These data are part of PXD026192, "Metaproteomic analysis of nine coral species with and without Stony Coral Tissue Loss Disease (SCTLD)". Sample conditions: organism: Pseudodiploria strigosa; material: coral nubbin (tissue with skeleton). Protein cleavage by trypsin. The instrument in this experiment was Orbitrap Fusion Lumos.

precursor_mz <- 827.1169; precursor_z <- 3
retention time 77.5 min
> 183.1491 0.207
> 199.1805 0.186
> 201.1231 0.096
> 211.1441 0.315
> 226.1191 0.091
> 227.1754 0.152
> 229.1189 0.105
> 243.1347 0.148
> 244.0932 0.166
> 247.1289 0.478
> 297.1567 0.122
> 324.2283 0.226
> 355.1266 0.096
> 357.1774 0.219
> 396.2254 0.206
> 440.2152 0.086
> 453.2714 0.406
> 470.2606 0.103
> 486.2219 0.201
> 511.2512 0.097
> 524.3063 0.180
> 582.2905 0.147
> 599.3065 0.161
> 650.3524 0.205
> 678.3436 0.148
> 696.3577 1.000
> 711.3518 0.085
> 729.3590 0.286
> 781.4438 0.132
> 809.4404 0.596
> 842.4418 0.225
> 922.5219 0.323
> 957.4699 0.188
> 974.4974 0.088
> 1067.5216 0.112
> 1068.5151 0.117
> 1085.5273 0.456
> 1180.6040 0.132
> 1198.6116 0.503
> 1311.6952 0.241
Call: AGPAVDAFIEQLVPLLEAGDIIID 75% / AGPAVDAFIEQVLPLLEAGDIIID 15%
The order of two neighbouring residues is in doubt.
Neutral mass: 2478.329 Da
Ion assignments for the first candidate:
247.1289 y2
453.2714 PLLE internal
729.3590 b8
1311.6952 b13
324.2283 PLL internal
842.4418 b9
357.1774 AVDA internal
396.2254 b5
524.3063 PLLEA internal
244.0932 AGD internal
582.2905 b7
297.1567 b4
229.1189 y2-H2O
470.2606 EQLV internal
511.2512 b6
226.1191 b3
711.3518 b8-H2O